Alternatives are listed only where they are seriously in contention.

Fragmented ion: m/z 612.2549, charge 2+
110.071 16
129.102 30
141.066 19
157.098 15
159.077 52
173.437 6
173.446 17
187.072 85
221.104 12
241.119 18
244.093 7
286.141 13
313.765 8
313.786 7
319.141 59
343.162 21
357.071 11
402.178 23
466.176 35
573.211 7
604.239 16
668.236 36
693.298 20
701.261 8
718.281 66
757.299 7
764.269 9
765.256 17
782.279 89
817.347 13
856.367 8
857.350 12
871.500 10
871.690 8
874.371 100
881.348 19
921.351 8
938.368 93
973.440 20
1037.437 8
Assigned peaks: 110.07 imm(H), 129.10 int(VG-CO), 157.10 int(VG), 159.08 a2, 187.07 b2, 286.14 b3, 319.14 y2, 343.16 b4, 402.18 y3-CH4SO, 466.18 y3, 604.24 y5-CH4SO, 668.24 y5, 718.28 y6-CH4SO, 764.27 y6-H2O, 765.26 y6-NH3, 782.28 y6, 817.35 y7-CH4SO, 874.37 y8-CH4SO, 881.35 y7, 938.37 y8, 973.44 y9-CH4SO, 1037.44 y9
Assignment: GEVGVNSDM[Oxidation]HY, 0.99
Calculated monoisotopic mass: 1222.4925 Da | Precursor error: +2.3 ppm | Share of listed intensity explained: 81% | Backbone bonds with an ion: 7 of 10 | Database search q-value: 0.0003 | Measured neutral mass: 1222.495 Da

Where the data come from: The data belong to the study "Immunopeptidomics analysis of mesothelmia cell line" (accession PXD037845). Species: Homo sapiens. The workflow contained no protease digestion step. Spectra from Orbitrap Fusion.